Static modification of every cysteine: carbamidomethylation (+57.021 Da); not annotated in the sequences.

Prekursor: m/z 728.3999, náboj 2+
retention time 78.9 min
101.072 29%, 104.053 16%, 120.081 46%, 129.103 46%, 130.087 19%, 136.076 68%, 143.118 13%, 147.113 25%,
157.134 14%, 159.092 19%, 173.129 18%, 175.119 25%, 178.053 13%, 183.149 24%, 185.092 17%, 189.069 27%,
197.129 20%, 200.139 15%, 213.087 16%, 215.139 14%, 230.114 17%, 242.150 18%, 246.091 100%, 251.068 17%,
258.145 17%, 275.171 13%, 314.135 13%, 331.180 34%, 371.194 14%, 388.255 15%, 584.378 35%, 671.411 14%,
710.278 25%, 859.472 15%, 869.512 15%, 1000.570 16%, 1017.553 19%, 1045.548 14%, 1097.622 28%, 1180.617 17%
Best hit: MGGLPSELSPVLQK
ID confidence: 0.99
Chemical formula: C64H110N16O20S; Theoretical neutral mass: 1454.7803 Da; Precursor mass error: +3.4 ppm; Backbone bonds with an ion: 9 of 13; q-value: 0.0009
Assignments:
101.072	imm(Q)
104.053	imm(M)
129.103	y1-H2O
130.087	y1-NH3
147.113	y1
189.069	b2
246.091	b3
258.145	y2-NH3
275.171	y2
314.135	internal PSE
388.255	y3
584.378	y5
671.411	y6
1000.570	y9
1097.622	y10

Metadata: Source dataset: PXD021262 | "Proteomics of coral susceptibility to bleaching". Conditions of this sample: organism: Montipora capitata; material: coral tissue and skeletal matrix. Peptides were produced with trypsin as the protease. The mass spectrometer used was Q Exactive, with HCD as the fragmentation method.